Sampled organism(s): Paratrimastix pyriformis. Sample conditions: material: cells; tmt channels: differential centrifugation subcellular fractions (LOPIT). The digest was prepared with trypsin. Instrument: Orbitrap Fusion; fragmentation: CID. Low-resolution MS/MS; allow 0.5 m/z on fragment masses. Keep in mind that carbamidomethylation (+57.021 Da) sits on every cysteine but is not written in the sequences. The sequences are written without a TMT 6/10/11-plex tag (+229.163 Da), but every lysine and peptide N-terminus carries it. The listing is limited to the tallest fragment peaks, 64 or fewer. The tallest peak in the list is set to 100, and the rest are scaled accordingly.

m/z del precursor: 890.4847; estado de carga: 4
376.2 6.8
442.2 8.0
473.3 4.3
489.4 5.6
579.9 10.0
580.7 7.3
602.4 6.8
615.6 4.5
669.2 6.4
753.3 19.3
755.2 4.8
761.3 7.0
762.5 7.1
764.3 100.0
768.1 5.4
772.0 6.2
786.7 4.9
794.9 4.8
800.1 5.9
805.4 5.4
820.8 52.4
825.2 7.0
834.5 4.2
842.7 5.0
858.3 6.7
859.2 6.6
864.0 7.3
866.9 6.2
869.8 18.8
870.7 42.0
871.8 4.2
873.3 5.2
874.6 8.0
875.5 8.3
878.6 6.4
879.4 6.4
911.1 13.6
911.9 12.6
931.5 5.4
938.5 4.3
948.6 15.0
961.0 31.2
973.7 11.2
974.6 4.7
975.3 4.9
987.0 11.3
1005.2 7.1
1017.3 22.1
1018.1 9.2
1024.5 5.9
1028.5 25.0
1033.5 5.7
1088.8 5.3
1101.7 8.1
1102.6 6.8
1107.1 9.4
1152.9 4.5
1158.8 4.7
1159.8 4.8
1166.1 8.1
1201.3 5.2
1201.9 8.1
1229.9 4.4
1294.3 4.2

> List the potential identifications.
LTTSEIVNAAQM(ox)CGVVIPRPEADQMLLK
How sure: almost certain, 99%
Competing matches: none

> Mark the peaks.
{"376.2": "y1", "489.4": "y2", "579.9": "b9^2 or y8-18^2", "602.4": "y3", "761.3": "b5", "764.3": "y11^2", "820.8": "y12^2", "874.6": "b6", "961.0": "b16^2", "973.7": "b7", "974.6": "b7+i", "1017.3": "b17^2", "1028.5": "y16^2", "1101.7": "y17^2", "1201.3": "y19^2"}

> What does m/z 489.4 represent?
The annotation at m/z 489.4 is y2, which stands for the last 2 residues (LK), charge 1+.